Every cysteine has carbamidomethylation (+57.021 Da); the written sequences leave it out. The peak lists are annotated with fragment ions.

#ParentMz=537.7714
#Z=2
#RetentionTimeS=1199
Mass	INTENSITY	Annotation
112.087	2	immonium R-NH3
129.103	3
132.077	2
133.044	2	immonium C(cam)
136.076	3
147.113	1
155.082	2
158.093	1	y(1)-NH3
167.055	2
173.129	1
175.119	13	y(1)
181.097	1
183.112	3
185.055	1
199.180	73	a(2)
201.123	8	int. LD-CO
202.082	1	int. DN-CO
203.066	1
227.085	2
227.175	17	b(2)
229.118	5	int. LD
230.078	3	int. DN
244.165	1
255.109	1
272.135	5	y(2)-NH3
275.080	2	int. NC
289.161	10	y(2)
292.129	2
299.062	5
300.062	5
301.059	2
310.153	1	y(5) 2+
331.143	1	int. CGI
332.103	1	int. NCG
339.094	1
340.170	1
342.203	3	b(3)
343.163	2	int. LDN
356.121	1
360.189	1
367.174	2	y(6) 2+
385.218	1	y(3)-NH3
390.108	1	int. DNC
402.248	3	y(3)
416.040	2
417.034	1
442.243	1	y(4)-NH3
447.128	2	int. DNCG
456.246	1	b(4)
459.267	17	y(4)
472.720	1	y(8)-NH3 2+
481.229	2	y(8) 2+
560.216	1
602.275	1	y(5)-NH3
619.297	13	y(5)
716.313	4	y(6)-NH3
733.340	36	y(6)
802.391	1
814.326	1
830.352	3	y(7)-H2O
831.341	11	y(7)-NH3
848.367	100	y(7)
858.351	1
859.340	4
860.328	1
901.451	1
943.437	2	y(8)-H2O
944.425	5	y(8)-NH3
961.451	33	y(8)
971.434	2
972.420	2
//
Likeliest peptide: ILDNCGINR (very strong)
Mods: only the fixed ones
Calculated mass: 1073.5288 Da
Precursor error: -0.5 ppm
Share of listed intensity explained: 87%
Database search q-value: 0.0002
Observed mass: 1073.528 Da
Termini: one end was not made by the enzyme
Residues whose order the peaks leave open: none

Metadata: The protease used was trypsin. Recorded with HCD fragmentation (instrument: Q Exactive HF).